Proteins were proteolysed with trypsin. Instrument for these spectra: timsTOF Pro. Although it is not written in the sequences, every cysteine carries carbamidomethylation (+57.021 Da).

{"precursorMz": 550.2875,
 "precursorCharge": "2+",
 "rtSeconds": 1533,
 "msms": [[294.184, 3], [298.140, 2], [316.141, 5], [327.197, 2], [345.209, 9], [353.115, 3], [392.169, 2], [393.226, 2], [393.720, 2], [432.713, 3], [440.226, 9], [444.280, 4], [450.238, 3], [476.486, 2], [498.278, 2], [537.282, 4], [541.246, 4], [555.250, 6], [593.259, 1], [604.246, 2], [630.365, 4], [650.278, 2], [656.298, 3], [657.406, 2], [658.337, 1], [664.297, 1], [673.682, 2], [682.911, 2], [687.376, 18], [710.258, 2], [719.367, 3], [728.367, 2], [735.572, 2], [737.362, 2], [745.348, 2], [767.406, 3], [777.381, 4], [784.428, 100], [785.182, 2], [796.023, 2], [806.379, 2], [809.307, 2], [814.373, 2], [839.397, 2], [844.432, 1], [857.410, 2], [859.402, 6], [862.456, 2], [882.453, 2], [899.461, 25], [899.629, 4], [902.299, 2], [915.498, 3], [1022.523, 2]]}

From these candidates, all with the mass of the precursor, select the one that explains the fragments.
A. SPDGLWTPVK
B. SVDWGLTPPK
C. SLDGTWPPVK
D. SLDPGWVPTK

Option D. Counting the matched b and y ions gives 4 for A, 0 for B, 3 for C and 8 for D.

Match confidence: near certain
Fragment annotation: 345.209: y3, 444.280: y4, 630.365: y5, 687.376: y6, 784.428: y7, 899.461: y8, 450.238: y8²⁺, 656.298: b6, 327.197: y3-H2O, 767.406: y7-NH3, 882.453: y8-NH3, 298.140: b3-H2O, 737.362: b7-H2O, 440.226: internal PGWV, 537.282: internal PGWVP